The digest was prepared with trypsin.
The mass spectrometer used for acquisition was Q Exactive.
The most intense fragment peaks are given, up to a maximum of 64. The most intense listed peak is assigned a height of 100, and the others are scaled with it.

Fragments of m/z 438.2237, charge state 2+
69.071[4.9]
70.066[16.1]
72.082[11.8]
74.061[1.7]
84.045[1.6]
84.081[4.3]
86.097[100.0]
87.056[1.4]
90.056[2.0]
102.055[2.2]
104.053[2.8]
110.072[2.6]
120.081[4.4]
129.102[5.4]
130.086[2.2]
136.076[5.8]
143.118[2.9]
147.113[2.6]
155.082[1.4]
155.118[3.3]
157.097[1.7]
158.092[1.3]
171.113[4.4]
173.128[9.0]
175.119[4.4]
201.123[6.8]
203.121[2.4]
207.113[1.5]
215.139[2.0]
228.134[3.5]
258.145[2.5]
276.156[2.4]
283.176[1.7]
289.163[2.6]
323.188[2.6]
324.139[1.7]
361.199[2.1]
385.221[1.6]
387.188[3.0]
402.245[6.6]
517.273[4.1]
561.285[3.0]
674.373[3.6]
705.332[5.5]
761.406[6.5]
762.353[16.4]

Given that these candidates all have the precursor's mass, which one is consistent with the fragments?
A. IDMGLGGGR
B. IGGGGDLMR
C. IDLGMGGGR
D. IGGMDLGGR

It is D, IGGMDLGGR. Compare the matched b and y ions: 3 for A, 5 for B, 3 for C and 8 for D.

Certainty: almost certain
Peaks accounted for:
m/z 175.119: y1
m/z 289.163: y3
m/z 402.245: y4
m/z 517.273: y5
m/z 705.332: y7
m/z 762.353: y8
m/z 171.113: b2
m/z 228.134: b3
m/z 158.092: y1-NH3
m/z 385.221: y4-NH3
m/z 143.118: a2
m/z 86.097: Imm-L/I
m/z 104.053: Imm-M